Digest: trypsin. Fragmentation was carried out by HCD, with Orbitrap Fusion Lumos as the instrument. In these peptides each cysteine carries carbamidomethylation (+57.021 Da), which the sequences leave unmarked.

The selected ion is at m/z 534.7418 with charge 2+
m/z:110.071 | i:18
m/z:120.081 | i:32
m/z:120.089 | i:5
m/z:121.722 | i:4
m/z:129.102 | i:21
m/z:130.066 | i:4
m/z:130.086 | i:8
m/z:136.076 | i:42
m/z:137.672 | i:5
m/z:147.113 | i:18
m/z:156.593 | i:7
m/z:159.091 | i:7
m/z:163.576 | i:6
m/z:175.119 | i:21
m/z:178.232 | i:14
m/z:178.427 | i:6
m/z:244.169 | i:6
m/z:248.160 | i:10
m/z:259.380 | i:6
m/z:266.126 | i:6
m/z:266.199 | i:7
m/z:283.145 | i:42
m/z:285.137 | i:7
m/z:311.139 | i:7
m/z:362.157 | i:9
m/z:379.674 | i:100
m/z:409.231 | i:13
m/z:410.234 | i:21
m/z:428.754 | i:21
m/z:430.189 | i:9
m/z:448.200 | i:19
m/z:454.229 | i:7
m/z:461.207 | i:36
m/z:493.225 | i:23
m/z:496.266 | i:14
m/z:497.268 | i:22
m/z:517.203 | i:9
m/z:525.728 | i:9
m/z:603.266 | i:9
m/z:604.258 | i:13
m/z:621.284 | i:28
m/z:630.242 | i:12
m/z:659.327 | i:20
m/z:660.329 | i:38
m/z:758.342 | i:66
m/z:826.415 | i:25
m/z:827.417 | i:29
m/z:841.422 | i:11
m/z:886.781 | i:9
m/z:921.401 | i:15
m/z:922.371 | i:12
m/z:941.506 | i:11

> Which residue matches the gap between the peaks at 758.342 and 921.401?
The distance between the peaks is 163.059, which fits the residue mass of tyrosine (Y), 163.063.

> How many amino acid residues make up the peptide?
Its length is 7 residues.

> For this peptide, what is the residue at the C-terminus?
The residue is lysine (K).

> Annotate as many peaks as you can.
147.113 = y1 +K; 493.225 = y3 +CW; 621.284 = y4 +Q; 758.342 = y5 +H; 379.674 = y5 2+; 921.401 = y6 +Y; 461.207 = y6 2+; 311.139 = b2 +FY; 448.200 = b3 +H; 922.371 = b6 +QCW; 129.102 = y1-H2O; 130.086 = y1-NH3; 604.258 = y4-NH3; 430.189 = b3-H2O; 283.145 = a2; 266.126 = internal-HQ; 110.071 = immonium H; 120.081 = immonium F; 136.076 = immonium Y; 159.091 = immonium W

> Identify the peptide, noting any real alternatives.
- FYHQCWK, 99%

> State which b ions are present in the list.
b2, b3 and b6.